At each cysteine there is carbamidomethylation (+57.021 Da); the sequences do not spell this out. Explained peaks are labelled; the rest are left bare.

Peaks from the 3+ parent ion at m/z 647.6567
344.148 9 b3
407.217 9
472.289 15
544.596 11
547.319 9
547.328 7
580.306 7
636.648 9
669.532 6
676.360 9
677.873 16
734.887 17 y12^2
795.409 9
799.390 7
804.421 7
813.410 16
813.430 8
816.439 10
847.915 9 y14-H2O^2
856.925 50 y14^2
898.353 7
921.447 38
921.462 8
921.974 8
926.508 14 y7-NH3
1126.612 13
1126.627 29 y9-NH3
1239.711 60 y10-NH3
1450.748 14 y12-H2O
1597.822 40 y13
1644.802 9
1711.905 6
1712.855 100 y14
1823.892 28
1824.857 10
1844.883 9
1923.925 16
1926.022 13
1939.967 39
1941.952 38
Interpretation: IDDEDD[-18.0106]ISLQRLDRQK (20%) / IDDED[-18.0106]DISLQRLDRQK (15%)

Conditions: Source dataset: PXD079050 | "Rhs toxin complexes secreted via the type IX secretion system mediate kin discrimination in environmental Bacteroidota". Origin (species): Chryseobacterium nematophagum. Recorded for this sample: material: culture supernatant (secreted proteins); time: overnight culture; extract: TCA precipitation. Protease for the digest: trypsin. Spectra were acquired on timsTOF HT.